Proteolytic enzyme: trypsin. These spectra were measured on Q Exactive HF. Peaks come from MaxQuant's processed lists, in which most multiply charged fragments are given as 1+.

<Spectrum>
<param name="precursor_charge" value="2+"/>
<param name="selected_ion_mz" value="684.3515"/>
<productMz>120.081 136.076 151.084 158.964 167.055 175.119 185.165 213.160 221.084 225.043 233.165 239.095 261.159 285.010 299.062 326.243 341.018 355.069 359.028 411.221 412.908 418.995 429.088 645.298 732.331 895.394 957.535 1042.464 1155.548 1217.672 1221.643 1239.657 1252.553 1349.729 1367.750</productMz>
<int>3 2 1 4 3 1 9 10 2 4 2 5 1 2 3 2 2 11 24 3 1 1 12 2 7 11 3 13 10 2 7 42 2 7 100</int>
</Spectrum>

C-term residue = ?
R, arginine.

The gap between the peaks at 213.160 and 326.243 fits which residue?
Difference 113.083, in line with leucine or isoleucine (L/I) (residue mass 113.084).

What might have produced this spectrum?
VIIFYSSYYGR, 99%

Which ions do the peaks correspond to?
175.119 y1
645.298 y5
732.331 y6
895.394 y7
1042.464 y8
1155.548 y9
213.160 b2
326.243 b3
185.165 a2
120.081 imm F
136.076 imm Y

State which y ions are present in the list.
y1, y5, y6, y7, y8 and y9.

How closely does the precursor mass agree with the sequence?
That is an error of -2.7 ppm, since the calculated m/z is 684.3533.

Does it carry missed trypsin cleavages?
None were missed.

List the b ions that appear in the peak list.
b2 and b3.